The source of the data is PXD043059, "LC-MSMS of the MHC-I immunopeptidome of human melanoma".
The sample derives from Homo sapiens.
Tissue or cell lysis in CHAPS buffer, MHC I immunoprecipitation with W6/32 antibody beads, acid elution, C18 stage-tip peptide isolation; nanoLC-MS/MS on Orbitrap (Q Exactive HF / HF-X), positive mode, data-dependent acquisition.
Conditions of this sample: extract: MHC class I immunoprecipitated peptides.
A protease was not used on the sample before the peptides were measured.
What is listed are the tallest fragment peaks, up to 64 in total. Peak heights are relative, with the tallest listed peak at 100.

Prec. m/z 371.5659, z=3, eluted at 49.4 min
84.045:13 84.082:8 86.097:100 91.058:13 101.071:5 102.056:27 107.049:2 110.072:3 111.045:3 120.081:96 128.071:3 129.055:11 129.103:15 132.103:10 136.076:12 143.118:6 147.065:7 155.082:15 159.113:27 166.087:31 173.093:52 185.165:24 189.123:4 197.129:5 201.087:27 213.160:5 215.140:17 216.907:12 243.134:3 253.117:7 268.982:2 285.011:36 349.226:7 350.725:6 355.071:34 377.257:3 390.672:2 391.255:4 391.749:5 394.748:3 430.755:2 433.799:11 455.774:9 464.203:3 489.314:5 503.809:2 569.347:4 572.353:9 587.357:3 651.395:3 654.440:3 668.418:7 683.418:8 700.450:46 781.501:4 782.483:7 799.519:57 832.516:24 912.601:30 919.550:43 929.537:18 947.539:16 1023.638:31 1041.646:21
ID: AEIVKRLNGI
Match probability: 99%
Mods: none | Theoretical neutral mass: 1111.6713 Da | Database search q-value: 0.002 | Organism: Homo sapiens | Neutral mass: 1111.676 Da | Order not fixed by the main ion series: L7-N8
Fragment matches:
86.10,L/I immonium
799.52,y7
173.09,a2
700.45,y6
1023.64,y9-H2O
912.60,y8
102.06,E immonium
201.09,b2
185.17,int. IV-CO
1041.65,y9
215.14,int. EI-CO
84.05,E-H2O immonium
132.10,y1
572.35,y5
683.42,y6-NH3
84.08,K-NH3 immonium
782.48,y7-NH3
349.23,b6^2+
350.73,y6^2+
391.75,y7-NH3^2+
213.16,int. IV
189.12,y2
243.13,int. EI